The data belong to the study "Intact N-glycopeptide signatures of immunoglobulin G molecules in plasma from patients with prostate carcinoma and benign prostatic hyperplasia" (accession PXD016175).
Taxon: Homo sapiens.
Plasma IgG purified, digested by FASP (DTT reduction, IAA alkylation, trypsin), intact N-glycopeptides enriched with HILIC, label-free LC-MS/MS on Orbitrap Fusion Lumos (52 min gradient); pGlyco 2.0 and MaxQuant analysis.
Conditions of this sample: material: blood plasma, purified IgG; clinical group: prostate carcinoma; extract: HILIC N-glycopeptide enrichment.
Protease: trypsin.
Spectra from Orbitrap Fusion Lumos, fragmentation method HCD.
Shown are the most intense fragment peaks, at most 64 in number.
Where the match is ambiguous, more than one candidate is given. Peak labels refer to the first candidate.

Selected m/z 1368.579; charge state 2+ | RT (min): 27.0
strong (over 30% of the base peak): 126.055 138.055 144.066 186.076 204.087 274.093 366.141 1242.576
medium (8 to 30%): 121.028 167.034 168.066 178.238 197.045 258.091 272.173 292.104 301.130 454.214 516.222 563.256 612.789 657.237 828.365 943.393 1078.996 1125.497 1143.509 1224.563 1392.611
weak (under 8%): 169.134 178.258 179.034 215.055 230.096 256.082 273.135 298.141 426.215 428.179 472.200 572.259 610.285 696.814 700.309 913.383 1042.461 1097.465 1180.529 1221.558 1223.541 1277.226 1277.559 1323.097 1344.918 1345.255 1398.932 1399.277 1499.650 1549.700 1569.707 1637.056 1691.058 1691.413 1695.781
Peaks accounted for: -
Sequences that fit: unidentified
Measured neutral mass: 2735.143 Da